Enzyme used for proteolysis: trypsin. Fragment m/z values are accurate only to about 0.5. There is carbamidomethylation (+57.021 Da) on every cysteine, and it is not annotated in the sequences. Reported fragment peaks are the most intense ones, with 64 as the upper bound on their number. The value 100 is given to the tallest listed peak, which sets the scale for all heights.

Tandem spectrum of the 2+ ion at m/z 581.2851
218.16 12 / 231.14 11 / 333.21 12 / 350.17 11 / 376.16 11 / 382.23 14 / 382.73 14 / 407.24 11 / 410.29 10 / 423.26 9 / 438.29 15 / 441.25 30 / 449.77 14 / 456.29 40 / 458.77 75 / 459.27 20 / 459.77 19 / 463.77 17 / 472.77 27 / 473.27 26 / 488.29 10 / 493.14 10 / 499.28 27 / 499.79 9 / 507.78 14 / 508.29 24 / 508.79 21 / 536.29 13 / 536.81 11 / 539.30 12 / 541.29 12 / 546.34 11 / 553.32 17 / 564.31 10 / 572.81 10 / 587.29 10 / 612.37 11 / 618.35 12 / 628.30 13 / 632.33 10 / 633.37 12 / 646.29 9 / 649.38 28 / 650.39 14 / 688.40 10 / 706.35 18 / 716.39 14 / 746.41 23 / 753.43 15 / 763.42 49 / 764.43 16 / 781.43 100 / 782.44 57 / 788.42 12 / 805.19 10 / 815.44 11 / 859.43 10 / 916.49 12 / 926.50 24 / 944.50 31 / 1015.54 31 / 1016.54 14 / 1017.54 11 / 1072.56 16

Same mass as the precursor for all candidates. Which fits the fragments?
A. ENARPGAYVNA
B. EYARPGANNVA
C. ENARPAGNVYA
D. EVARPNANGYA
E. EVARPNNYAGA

It's E: EVARPNNYAGA.

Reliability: confident
What each peak is:
y3 218.16
y7 706.35
b4 456.29
b5 553.32
b7 781.43
b8 944.50
b9 1015.54
b10 1072.56
b4-H2O 438.29
b5-NH3 536.29
b6-H2O 649.38
b7-H2O 763.42
b8-H2O 926.50
a7 753.43
y9-NH3 or a8 916.49
b7 M+1 782.44
b9 M+1 1016.54